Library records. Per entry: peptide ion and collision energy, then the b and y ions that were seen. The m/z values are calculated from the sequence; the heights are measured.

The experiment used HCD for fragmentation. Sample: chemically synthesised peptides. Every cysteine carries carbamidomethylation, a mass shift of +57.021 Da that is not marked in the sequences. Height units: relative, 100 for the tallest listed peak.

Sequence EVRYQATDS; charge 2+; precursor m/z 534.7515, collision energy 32
676.341 100 "b5", 747.378 100 "b6", 221.077 91 "y2", 848.426 83 "b7"
963.453 54 "b8", 106.050 53 "y1", 385.219 28 "b3", 548.283 23 "b4"
840.385 17 "y7", 322.124 15 "y3"

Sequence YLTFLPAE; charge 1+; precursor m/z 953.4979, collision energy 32
316.150 100 "y3", 378.202 42 "b3", 277.155 41 "b2", 525.271 23 "b4"
429.234 18 "y4", 219.098 12 "y2", 638.355 7 "b5", 576.303 2 "y5"

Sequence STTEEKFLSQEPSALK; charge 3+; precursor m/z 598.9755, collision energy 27
803.920 100 "y14 2+", 515.319 62 "y5", 189.087 37 "b2", 859.452 34 "y8"
644.361 26 "y6", 688.875 24 "y12 2+", 753.396 24 "y13 2+", 772.420 15 "y7"
823.383 12 "b7", 258.163 10 "y5 2+", 624.353 10 "y11 2+", 1119.604 10 "y10"
147.113 9 "y1", 972.536 9 "y9", 260.197 6 "y2", 936.467 6 "b8"
430.230 5 "y8 2+", 331.234 3 "y3", 386.714 3 "y7 2+", 418.266 3 "y4"
548.220 3 "b5", 676.315 3 "b6", 854.444 3 "y15 2+", 486.772 2 "y9 2+"
640.804 2 "b11 2+", 1023.499 2 "b9", 419.177 1 "b4", 468.737 1 "b8 2+"

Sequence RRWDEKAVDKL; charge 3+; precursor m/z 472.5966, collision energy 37
578.797 100 "b9 2+", 307.662 64 "b4 2+", 436.230 27 "b6 2+", 471.749 27 "b7 2+"
521.283 23 "b8 2+", 132.102 20 "y1", 372.183 16 "b5 2+", 642.844 14 "b10 2+"
614.316 13 "b4", 260.197 10 "y2", 743.358 7 "b5", 157.108 6 "b2 2+"

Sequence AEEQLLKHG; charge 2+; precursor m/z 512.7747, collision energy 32
201.087 100 "b2", 213.098 98 "y2", 824.462 56 "y7", 567.361 46 "y5"
341.193 43 "y3", 454.277 37 "y4", 412.735 30 "y7 2+", 477.256 30 "y8 2+"
330.130 17 "b3", 695.420 17 "y6", 458.188 15 "b4", 571.272 10 "b5"

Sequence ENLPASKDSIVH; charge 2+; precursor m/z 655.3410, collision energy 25
953.505 100 "y9", 477.256 75 "y9 2+", 156.077 62 "y1", 244.093 62 "b2"
255.145 25 "y2", 357.177 25 "b3", 533.798 25 "y10 2+", 1154.605 25 "b11"

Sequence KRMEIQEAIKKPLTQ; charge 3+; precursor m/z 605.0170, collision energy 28
147.076 100 "y1", 833.987 80 "b14 2+", 493.758 60 "b8 2+", 248.124 40 "y2"
458.239 40 "b7 2+", 550.300 40 "b9 2+", 714.451 40 "y6", 783.463 40 "b13 2+"
827.535 40 "y7", 449.790 20 "y8 2+", 586.356 20 "y5", 678.395 20 "b11 2+"
915.472 20 "b7"

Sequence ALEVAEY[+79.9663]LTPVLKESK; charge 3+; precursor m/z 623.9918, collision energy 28
729.368 100 "y12 2+", 800.488 67 "y7", 843.424 58 "y14 2+", 185.128 56 "b2"
778.902 50 "y13 2+", 314.171 37 "b3", 901.535 22 "y8", 693.849 18 "y11 2+"
629.328 16 "y10 2+", 491.282 11 "y4", 1014.619 11 "y9", 400.747 10 "y7 2+"
604.366 10 "y5", 234.145 9 "y2", 413.239 5 "b4", 147.113 4 "y1"
363.187 4 "y3"

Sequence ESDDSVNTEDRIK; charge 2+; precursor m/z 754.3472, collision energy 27
875.458 100 "y7", 588.796 57 "y10 2+", 531.283 48 "y9 2+", 689.826 43 "y12 2+"
416.298 38 "y3", 761.415 38 "y6", 646.310 33 "y11 2+", 1061.559 33 "y9"
974.527 29 "y8", 660.367 24 "y5", 147.113 14 "y1", 447.136 14 "b4"
1361.582 14 "b12", 534.168 10 "b5", 633.236 10 "b6", 1092.396 10 "b10"
1176.585 10 "y10", 1248.497 10 "b11", 1291.612 10 "y11", 260.197 5 "y2"
624.752 5 "b11 2+"

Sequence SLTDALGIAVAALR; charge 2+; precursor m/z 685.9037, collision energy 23
770.488 100 "y8", 600.383 60 "y6", 488.235 28 "b5", 883.572 27 "y9"
529.346 24 "y5", 430.277 22 "y4", 601.319 21 "b6", 201.123 19 "b2"
713.467 19 "y7", 359.240 14 "y3", 658.341 13 "b7", 585.846 12 "y12 2+"
302.171 10 "b3", 1170.684 10 "y12", 417.198 9 "b4", 1069.636 9 "y11"
954.609 7 "y10", 288.203 6 "y2", 175.119 5 "y1", 842.462 5 "b9"
941.530 2 "b10", 1012.567 2 "b11"

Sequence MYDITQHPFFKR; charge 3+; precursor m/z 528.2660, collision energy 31
644.844 100 "y10 2+", 694.404 91 "y5", 726.375 74 "y11 2+", 530.788 36 "y8 2+"
587.330 34 "y9 2+", 831.462 30 "y6", 175.119 22 "y1", 416.235 14 "y6 2+"
295.111 12 "b2", 410.138 12 "b3", 959.521 10 "y7", 347.705 9 "y5 2+"
1060.569 8 "y8", 480.264 6 "y7 2+", 597.351 5 "y4", 450.282 4 "y3"
303.214 3 "y2"

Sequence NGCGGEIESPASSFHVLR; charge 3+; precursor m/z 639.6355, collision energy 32
1013.553 100 "y9", 507.280 84 "y9 2+", 550.796 57 "y10 2+", 1100.585 50 "y10"
845.463 48 "y7", 332.102 39 "b3", 1229.627 33 "y11", 172.072 29 "b2"
916.500 27 "y8", 524.330 25 "y4", 758.431 24 "y6", 615.317 21 "y11 2+"
671.859 18 "y12 2+", 175.119 17 "y1", 288.203 16 "y2", 387.271 16 "y3"
671.399 16 "y5", 423.235 12 "y7 2+", 793.402 12 "y15 2+", 1342.711 6 "y12"
458.754 5 "y8 2+", 575.188 5 "b6", 764.891 5 "y14 2+", 262.669 4 "y4 2+"
688.272 4 "b7", 379.719 3 "y6 2+", 736.381 3 "y13 2+", 873.417 3 "y16 2+"
336.203 2 "y5 2+", 389.124 2 "b4", 901.928 1 "y17 2+"

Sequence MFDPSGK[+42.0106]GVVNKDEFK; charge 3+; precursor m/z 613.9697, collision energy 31
723.883 100 "y13 2+", 781.396 32 "y14 2+", 1035.547 22 "y9", 879.457 16 "y7"
294.181 15 "y2", 675.357 14 "y12 2+", 279.116 12 "b2", 394.143 12 "b3"
780.389 12 "y6", 854.931 12 "y15 2+", 631.841 11 "y11 2+", 147.113 7 "y1"
423.224 6 "y3", 666.346 6 "y5", 1262.674 6 "y11", 538.251 5 "y4"
1349.706 4 "y12", 603.330 3 "y10 2+", 978.525 3 "y8", 1205.652 2 "y10"

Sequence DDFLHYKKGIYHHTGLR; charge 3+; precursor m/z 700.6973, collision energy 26
805.439 100 "y13 2+", 736.910 83 "y12 2+", 583.331 67 "y5", 378.130 50 "b3"
292.169 33 "y5 2+", 360.699 33 "y6 2+", 446.272 33 "y4", 628.273 33 "b5"
655.378 33 "y11 2+", 690.851 33 "b11 2+", 720.390 33 "y6", 759.380 33 "b12 2+"
442.230 17 "y7 2+", 527.283 17 "y9 2+", 591.331 17 "y10 2+", 827.910 17 "b13 2+"
861.981 17 "y14 2+"